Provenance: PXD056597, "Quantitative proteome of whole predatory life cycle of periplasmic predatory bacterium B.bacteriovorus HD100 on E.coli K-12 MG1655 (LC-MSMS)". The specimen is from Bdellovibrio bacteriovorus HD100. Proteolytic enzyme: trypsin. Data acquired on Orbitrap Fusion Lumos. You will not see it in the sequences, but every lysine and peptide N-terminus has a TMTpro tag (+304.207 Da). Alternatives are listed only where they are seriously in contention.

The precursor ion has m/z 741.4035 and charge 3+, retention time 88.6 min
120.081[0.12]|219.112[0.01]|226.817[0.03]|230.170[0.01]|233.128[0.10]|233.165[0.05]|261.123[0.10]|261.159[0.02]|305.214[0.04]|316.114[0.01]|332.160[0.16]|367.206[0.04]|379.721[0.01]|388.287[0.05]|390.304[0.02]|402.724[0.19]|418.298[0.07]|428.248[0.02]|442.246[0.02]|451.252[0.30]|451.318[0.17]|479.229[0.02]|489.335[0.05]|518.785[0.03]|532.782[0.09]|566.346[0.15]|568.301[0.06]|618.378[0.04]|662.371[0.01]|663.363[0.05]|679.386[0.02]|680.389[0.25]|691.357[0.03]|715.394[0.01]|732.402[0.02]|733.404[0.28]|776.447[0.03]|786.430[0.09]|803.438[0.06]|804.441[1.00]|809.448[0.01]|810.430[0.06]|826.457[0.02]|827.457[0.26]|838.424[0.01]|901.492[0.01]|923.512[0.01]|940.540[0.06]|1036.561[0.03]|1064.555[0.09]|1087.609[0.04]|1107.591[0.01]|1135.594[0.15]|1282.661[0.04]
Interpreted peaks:
| m/z | ion |
|---|---|
| 120.081 | F immonium |
| 219.112 | int. AF |
| 233.128 | int. PY-CO |
| 233.165 | int. FL-CO |
| 261.123 | int. PY |
| 261.159 | int. FL |
| 305.214 | intact tag |
| 316.114 | int. AED |
| 332.160 | int. APY |
| 390.304 | a1 |
| 418.298 | b1 |
| 451.318 | y1 |
| 479.229 | int. PYAF |
| 489.335 | b2 |
| 566.346 | y2 |
| 618.378 | b3 |
| 663.363 | y3-NH3 |
| 680.389 | y3 |
| 715.394 | b4-H2O |
| 733.404 | b4 |
| 776.447 | a5 |
| 786.430 | b5-H2O |
| 804.441 | b5 |
| 809.448 | y4-H2O |
| 810.430 | y4-NH3 |
| 827.457 | y4 |
| 901.492 | b6 |
| 923.512 | y5-NH3 |
| 940.540 | y5 |
| 1036.561 | a7 |
| 1064.555 | b7 |
| 1087.609 | y6 |
| 1107.591 | a8 |
| 1135.594 | b8 |
| 1282.661 | b9 |
Match: IAEDAPYAFLFNDK (high, 99%)
PTMs: only the fixed ones
Calculated monoisotopic mass: 2221.1916 Da
Backbone bonds with an ion: 13 of 13
Source protein: ABC-type Dipeptide transport protein, periplasmic (dppA, Q6MQU9)
Position in protein: 496-509
Protein's organism: Bdellovibrio bacteriovorus
Measured neutral mass: 2221.189 Da
Stretches of unproven order: none